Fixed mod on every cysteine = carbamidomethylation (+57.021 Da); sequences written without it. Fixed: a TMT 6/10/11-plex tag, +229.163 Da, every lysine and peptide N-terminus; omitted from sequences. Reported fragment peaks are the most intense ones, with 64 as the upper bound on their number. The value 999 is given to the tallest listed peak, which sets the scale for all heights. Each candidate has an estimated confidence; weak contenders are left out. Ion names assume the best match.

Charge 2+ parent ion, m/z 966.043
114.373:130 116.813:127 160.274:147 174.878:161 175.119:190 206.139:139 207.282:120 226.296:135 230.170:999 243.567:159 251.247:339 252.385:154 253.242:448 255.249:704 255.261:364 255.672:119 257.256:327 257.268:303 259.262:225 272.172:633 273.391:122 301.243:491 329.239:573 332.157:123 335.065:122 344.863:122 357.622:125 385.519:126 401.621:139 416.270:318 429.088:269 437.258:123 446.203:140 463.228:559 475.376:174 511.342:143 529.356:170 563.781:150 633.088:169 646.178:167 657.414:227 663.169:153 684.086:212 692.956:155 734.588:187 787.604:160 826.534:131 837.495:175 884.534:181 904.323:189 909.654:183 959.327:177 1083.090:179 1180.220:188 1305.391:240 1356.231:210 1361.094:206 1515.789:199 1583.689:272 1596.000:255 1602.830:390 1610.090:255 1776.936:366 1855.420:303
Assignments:
  175.12 y1+
  230.17 tag ion
  301.24 a1+
  329.24 b1+
  332.16 y3-NH3+
  416.27 b2+
  446.20 y4-NH3+
  463.23 y4+
  511.34 b3-H2O+
  529.36 b3+
  657.41 b4+
  884.53 b6+
  1515.79 y14+
  1602.83 y15+
Possible peptides: {"VSLQNLGLSLVDNSSR": "90%"}
Modifications: only the fixed ones

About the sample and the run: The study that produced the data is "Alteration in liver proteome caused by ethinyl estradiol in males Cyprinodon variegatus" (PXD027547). The material is from Cyprinodon variegatus. Recorded for this sample: run type: fraction series; material: liver; sex: male; TMT mix: 5 ethinyl estradiol 100 ng/L pools and 5 solvent control (DMSO) pools; time: 7 days exposure. The protein sample was treated with trypsin for digestion. The experiment used LTQ Orbitrap Elite as its mass spectrometer.